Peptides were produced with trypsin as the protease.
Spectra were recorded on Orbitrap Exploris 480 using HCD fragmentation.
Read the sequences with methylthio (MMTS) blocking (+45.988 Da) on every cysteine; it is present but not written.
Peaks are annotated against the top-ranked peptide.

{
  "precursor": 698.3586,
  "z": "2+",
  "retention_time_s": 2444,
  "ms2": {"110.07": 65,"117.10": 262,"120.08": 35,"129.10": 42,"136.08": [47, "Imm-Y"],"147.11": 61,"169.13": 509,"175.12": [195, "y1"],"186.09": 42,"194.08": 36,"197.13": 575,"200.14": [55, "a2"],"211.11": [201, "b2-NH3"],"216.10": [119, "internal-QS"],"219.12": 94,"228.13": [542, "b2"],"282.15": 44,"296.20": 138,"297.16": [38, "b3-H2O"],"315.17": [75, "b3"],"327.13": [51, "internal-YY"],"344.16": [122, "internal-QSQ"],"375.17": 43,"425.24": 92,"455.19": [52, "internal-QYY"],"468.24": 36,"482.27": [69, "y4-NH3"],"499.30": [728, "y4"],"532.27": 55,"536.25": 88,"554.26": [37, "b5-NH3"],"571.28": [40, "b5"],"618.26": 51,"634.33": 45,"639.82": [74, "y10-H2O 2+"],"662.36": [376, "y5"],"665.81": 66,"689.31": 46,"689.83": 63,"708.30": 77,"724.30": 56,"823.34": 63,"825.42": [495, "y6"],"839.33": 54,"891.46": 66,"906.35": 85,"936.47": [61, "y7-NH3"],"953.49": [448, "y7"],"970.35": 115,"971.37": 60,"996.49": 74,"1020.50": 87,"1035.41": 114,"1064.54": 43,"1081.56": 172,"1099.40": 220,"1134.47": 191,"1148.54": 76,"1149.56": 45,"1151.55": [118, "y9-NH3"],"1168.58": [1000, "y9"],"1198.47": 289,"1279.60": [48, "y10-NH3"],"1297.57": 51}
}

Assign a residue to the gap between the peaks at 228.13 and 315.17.
Peak-to-peak difference 87.04; matches serine (S), residue mass 87.03.

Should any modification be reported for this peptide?
Modifications to report: none.

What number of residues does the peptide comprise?
Residue count: 11.

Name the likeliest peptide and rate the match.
{"VQSQQYYPQVR": "99%"}

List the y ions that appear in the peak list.
y1, y4, y5, y6, y7 and y9.

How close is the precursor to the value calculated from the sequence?
The m/z should be 698.3544 in theory, so the error is +6.0 ppm.

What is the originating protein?
Protein transport protein Sec31A (Sec31a, Q9Z2Q1), residues 826 to 836.

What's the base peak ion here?
Ion y9 is the peak at m/z 1168.58: the last 9 residues (SQQYYPQVR), charge 1+.